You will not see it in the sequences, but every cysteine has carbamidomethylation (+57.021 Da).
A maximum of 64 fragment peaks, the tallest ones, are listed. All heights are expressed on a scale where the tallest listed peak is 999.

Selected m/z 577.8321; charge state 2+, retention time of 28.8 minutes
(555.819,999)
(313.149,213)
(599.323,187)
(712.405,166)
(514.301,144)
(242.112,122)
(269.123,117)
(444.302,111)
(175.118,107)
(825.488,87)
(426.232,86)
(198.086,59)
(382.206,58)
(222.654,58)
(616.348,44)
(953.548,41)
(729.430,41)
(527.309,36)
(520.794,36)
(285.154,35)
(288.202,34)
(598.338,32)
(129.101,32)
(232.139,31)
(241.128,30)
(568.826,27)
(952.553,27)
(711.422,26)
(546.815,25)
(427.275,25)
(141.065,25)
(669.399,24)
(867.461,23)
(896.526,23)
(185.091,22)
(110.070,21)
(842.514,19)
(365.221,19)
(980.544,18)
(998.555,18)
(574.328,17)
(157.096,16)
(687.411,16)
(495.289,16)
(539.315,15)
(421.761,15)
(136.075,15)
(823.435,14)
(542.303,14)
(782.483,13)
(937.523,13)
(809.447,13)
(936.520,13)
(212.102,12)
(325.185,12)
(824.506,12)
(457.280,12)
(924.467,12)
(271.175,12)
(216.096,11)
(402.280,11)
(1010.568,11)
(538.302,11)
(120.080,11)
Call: (+26)-TGGALLGDRIR (highly likely, 90%)
Mods: an acetaldehyde adduct on the N-terminus
Calculated mass: 1153.6568 Da
Precursor error: -6.2 ppm
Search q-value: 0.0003
Taxon: Flavobacterium johnsoniae
Order taken from the database: G7-D8
Interpreted peaks:
175.118,y1
288.202,y2
444.302,y3
616.348,y5
729.430,y6
365.221,y6^2+
842.514,y7
421.761,y7^2+
457.280,y8^2+
514.301,y10^2+
185.091,b2
242.112,b3
313.149,b4
426.232,b5
539.315,b6
867.461,b9
980.544,b10
271.175,y2-17
427.275,y3-17
542.303,y4-17
598.338,y5-18
599.323,y5-17
711.422,y6-18
712.405,y6-17
824.506,y7-18
825.488,y7-17
896.526,y8-17
953.548,y9-17
1010.568,y10-17
157.096,a2
285.154,a4
952.553,a10
568.826,p-18^2+

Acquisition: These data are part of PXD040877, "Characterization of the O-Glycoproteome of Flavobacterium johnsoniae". Derived from Flavobacterium johnsoniae UW101. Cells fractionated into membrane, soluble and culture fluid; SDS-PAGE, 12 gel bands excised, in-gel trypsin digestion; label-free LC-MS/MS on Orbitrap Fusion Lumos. Sample details: strain: UW101; material: soluble fraction; extract: SDS-PAGE gel bands, trypsin digest. The proteins underwent trypsin digestion. MS instrument: Orbitrap Fusion Lumos.